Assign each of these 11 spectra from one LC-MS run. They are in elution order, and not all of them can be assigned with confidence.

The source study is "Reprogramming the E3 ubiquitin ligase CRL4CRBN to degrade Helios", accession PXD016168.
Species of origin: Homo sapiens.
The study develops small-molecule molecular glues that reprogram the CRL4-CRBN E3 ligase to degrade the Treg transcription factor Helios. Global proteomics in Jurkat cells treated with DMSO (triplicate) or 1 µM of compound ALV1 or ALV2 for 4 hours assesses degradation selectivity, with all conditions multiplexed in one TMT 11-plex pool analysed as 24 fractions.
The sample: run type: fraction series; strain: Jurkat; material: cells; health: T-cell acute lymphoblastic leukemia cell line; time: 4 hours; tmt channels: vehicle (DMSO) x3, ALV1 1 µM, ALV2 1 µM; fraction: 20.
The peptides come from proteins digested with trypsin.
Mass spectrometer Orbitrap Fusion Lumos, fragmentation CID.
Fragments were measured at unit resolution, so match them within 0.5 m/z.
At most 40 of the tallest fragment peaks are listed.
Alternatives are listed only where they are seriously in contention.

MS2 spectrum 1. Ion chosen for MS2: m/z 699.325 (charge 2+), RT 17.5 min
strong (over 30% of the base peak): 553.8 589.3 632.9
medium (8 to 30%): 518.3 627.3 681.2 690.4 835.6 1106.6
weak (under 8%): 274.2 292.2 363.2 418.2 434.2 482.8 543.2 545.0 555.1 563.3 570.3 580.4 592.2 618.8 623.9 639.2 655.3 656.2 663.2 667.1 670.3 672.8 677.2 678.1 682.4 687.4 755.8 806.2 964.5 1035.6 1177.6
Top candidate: (tmt)-SQM(ox)SGVEAAASD
How sure: 0.99
Competing matches: none
Intensity explained: 22%; Stretches of unproven order: S1-M3, S4-V6, S11-D12
Annotation:
y3-H2O: 274.2
y3: 292.2
y4: 363.2
y5: 434.2
y6: 563.3
b3: 592.2
precursor-H2O++: 690.4
b6: 835.6
b7: 964.5
b8: 1035.6
b9: 1106.6
b10: 1177.6

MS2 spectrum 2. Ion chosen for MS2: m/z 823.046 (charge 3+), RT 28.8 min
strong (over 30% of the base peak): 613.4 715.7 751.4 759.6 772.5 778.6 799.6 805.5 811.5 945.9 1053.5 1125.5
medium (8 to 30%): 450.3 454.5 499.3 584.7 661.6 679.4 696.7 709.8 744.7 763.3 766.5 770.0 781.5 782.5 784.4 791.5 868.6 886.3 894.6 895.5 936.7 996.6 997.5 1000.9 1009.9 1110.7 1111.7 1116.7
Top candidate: (tmt)-APNTPASGANGDGSM(ox)SQTQSGSTV
How sure: 0.90
Competing matches: none
Intensity explained: 33%; Stretches of unproven order: A1-T4, P5-A6, G8-A9, G11-M15, S16-Q17, G21-V24
Annotation:
y5: 450.3
b4: 613.4
y7: 679.4
b15-H2O++: 778.6
b6: 781.5
b6 13C: 782.5
b7: 868.6
y9: 894.6
b18-H2O++: 936.7
b18++: 945.9
b9: 996.6
b9 13C: 997.5
b19++: 1009.9
b20++: 1053.5
b10: 1110.7

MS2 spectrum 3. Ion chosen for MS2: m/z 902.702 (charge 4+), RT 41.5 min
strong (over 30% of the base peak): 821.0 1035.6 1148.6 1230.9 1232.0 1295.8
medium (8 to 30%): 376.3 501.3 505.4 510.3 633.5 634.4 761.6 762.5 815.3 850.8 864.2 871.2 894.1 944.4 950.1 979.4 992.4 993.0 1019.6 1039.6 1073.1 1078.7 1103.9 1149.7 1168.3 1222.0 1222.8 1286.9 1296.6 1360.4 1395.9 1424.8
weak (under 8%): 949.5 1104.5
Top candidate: (tmt)-ATC(cam)QETVEPPQTLHQQQ(deam)QQQQQQQEK(tmt)
How sure: 0.30
Competing matches: (tmt)-ATC(cam)QETVEPPQTLHQQQQ(deam)QQQQQQEK(tmt) [0.15]; (tmt)-ATC(cam)QETVEPPQTLHQQ(deam)QQQQQQQQEK(tmt) [0.10]; (tmt)-ATC(cam)QETVEPPQTLHQQQQQ(deam)QQQQQEK(tmt) [0.10]
Annotation, taking the likeliest candidate:
y1: 376.3
y2: 505.4
b7++: 510.3
y3: 633.5
y4: 761.6
y18+++: 821.0
y19+++: 864.2
y12++: 894.1
b7: 1019.6
b16++: 1039.6
b17++: 1104.5
b8: 1148.6
b8 13C: 1149.7
b18++: 1168.3
y18++: 1230.9
b21++: 1360.4

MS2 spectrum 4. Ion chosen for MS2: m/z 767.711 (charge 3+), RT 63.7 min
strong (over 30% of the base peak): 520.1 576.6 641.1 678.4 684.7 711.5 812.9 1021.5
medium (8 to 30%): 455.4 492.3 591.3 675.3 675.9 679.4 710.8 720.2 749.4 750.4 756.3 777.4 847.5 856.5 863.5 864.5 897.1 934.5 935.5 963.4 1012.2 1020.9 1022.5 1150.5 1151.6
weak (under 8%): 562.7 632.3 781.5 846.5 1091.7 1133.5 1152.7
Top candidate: (tmt)-IHVSDQELQ(deam)SANASVDDSR
How sure: 0.85
Competing matches: (tmt)-IHVSDQ(deam)ELQSANASVDDSR [0.05]; (tmt)-IHVSDQELQSAN(deam)ASVDDSR [0.05]
Intensity explained: 71%; Stretches of unproven order: I1-D5, S18-R19
Annotation, taking the likeliest candidate:
b6++: 455.4
y4: 492.3
b7++: 520.1
b8++: 576.6
y5: 591.3
b9++: 641.1
y6: 678.4
y6 13C: 679.4
b10++: 684.7
b11++: 720.2
y7: 749.4
b12++: 777.4
b5: 781.5
b13++: 812.9
y8-NH3: 846.5
y8: 863.5
y9: 934.5
y9 13C: 935.5
b16++: 963.4
b17++: 1020.9
y10: 1021.5
y10 13C: 1022.5
y11: 1150.5
b8: 1151.6
b8 13C: 1152.7

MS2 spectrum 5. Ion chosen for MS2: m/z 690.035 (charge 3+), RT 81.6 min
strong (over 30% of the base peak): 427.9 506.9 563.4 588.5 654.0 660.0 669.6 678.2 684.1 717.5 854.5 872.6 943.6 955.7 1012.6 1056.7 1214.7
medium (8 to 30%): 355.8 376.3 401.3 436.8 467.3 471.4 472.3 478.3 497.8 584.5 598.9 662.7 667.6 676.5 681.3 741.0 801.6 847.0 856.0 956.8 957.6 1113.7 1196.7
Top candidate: (tmt)-QLLC(cam)GAAIGTHED(-h2o)DK(tmt)
How sure: 0.45
Competing matches: (tmt)-QLLC(cam)GAAIGTHEDD(-h2o)K(tmt) [0.45]
Annotation, taking the likeliest candidate:
y1: 376.3
b5++: 401.3
y5++: 427.9
b2: 471.4
b7++: 472.3
y6++: 478.3
y7-H2O++: 497.8
y7++: 506.9
y8++: 563.4
b3: 584.5
y3: 588.5
y9++ or b10-H2O++: 598.9
b11-H2O++: 667.6
b11++: 676.5
precursor-H2O+++: 684.1
y4: 717.5
b12++: 741.0
b5: 801.6
b14++ or y14-H2O++: 847.0
y5: 854.5
y14++: 856.0
b6: 872.6
b7: 943.6
y6: 955.7
y6 13C: 956.8
y7: 1012.6
b8: 1056.7
b9: 1113.7
y9: 1196.7
b10: 1214.7

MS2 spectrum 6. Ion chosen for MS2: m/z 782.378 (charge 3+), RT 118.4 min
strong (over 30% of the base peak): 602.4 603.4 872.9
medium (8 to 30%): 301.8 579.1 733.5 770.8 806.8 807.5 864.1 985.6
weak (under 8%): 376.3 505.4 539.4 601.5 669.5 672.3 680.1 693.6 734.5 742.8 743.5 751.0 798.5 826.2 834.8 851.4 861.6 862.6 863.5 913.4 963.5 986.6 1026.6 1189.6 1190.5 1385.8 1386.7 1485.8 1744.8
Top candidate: TEDSDDIHFEPVVQMPEK(tmt)
How sure: 0.90
Competing matches: none
Intensity explained: 50%; Stretches of unproven order: T1-H8, F9-E10, P11-V12
Annotation:
y3++: 301.8
y1: 376.3
y2: 505.4
y8++: 579.1
y3: 602.4
y3 13C: 603.4
b12++: 693.6
y4: 733.5
y4 13C: 734.5
b14++: 806.8
y5: 861.6
y5 13C: 862.6
b8: 913.4
b17++: 985.6
b10: 1189.6
b10 13C: 1190.5
b12: 1385.8

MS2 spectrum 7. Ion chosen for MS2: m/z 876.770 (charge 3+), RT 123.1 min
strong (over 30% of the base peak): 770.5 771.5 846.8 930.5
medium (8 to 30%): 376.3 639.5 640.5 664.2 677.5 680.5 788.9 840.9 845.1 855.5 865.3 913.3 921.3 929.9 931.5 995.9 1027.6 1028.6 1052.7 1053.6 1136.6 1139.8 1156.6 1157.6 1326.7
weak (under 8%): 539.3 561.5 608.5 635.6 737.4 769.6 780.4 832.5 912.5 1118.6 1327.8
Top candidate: (tmt)-QPAIMPGQSYGLEDGSC(cam)S(-h2o)YK(tmt)
How sure: 0.40
Competing matches: (tmt)-QPAIMPGQSYGLED(-h2o)GSC(cam)SYK(tmt) [0.25]; (tmt)-QPAIMPGQSYGLEDGS(-h2o)C(cam)SYK(tmt) [0.20]
Annotation, taking the likeliest candidate:
y1: 376.3
y2: 539.3
y3: 608.5
y9++: 635.6
b4: 639.5
b4 13C: 640.5
y10++: 664.2
b11++: 680.5
b5: 770.5
b5 13C: 771.5
y12++: 788.9
y5: 855.5
y6: 912.5
y15++: 929.9
y16++: 995.9
y7: 1027.6
y7 13C: 1028.6
b8: 1052.7
b8 13C: 1053.6
b9: 1139.8
y8: 1156.6
y8 13C: 1157.6
y10: 1326.7
y10 13C: 1327.8

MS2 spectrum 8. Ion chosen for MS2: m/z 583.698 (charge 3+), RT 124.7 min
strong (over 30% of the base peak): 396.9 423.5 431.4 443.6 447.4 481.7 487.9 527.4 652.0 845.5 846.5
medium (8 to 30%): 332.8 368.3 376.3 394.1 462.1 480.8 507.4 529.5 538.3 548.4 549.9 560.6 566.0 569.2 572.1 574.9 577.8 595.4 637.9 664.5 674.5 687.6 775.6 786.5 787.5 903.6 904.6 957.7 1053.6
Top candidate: (tmt)-LIAHAGS(-h2o)LTNLAK(tmt)
How sure: 0.90
Competing matches: none
Intensity explained: 58%; Stretches of unproven order: L1-A3
Annotation:
b4++: 332.8
b5++: 368.3
y1: 376.3
b6++: 396.9
b7++: 431.4
y2: 447.4
b8++: 487.9
b3: 527.4
b9-H2O++: 529.5
b9++: 538.3
y3: 560.6
precursor-H2O+++: 577.8
b10++: 595.4
b11++: 652.0
b4: 664.5
y4: 674.5
b12++: 687.6
y5: 775.6
y7: 957.7

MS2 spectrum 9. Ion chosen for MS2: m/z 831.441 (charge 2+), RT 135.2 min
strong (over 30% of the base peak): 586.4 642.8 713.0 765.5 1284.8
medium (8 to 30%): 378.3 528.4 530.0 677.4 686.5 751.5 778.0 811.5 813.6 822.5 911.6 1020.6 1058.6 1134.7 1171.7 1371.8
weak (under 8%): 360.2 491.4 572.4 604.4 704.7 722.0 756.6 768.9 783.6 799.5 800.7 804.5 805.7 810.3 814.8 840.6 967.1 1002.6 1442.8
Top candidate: (tmt)-NIANPTAM(ox)LLSASN
How sure: 0.99
Competing matches: none
Intensity explained: 38%; Stretches of unproven order: N1-A3, P5-T6, S13-N14
Annotation:
y4-H2O: 360.2
y4: 378.3
y5: 491.4
b3: 528.4
y6-H2O: 586.4
y6: 604.4
y7: 751.5
y8-H2O: 804.5
y8 or b6-H2O: 822.5
b6: 840.6
b7: 911.6
y10-H2O: 1002.6
y10: 1020.6
b8: 1058.6
y11: 1134.7
b9: 1171.7
b10: 1284.8
b11: 1371.8
b12: 1442.8

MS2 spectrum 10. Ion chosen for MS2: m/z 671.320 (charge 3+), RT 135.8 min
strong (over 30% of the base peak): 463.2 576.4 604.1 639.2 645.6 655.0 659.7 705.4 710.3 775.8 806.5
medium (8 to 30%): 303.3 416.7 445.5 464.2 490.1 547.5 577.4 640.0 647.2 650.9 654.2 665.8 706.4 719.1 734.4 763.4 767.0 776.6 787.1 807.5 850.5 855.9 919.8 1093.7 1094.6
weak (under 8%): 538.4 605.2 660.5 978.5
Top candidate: (tmt)-MTN(-nh3)GFSGADLTEIC(cam)QR
How sure: 0.70
Competing matches: none
Annotation:
y2: 303.3
y3: 463.2
y3 13C: 464.2
b8++: 490.1
b9-H2O++: 538.4
b9++: 547.5
y4: 576.4
y4 13C: 577.4
b10++: 604.1
b11-H2O++: 645.6
b11++: 654.2
precursor-H2O+++: 665.8
y5: 705.4
b12++: 719.1
b5: 763.4
y14++ or b13++: 775.8
y6: 806.5
b6: 850.5
b14++: 855.9
b15++ or y7: 919.8
b8: 978.5
b9: 1093.7

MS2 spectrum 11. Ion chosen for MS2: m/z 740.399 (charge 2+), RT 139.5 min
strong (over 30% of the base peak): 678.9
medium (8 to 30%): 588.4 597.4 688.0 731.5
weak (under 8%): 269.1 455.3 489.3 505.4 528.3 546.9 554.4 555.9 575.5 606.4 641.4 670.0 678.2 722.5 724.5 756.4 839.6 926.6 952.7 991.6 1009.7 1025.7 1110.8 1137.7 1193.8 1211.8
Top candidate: (tmt)-GPAVGIDLGTTYS
How sure: 0.99
Competing matches: none
Intensity explained: 28%; Stretches of unproven order: G1-A3, G5-I6, Y12-S13
Annotation:
b3: 455.3
y5: 528.3
b4: 554.4
y12-H2O++: 588.4
b6: 724.5
precursor-H2O++: 731.5
y7: 756.4
b7: 839.6
y9: 926.6
b8: 952.7
b9-H2O: 991.6
b9: 1009.7
b10: 1110.8
b11: 1211.8